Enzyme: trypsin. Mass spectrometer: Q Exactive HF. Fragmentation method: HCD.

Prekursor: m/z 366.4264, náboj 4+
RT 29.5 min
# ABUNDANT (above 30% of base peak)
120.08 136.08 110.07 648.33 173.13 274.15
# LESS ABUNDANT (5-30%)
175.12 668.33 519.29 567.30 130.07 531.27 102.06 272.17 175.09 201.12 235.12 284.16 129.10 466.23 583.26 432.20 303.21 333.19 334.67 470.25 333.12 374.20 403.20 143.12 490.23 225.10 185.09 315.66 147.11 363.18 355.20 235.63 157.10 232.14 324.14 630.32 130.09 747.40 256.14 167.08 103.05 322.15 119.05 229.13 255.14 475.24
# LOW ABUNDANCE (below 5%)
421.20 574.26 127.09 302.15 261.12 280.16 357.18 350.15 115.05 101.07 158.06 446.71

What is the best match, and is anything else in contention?
  PSLGESSHHVC[Carbamidomethyl]PR (prob. 0.99)

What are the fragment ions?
{"102.06": "imm(E)", "110.07": "imm(H)", "157.10": "a2", "167.08": "b2-H2O", "175.12": "y1", "185.09": "b2", "255.14": "y2-NH3", "272.17": "y2", "280.16": "b3-H2O", "334.67": "y5^2", "355.20": "b4", "403.20": "y6^2", "432.20": "y3", "446.71": "y7^2", "490.23": "y8^2", "531.27": "y4", "574.26": "y10-H2O^2", "583.26": "y10^2", "668.33": "y5"}

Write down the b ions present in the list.
b2 and b4.

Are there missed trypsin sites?
Missed sites: 0.

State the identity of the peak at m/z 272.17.
Assignment for m/z 272.17: y2, i.e. the last 2 residues (PR), charge 1+.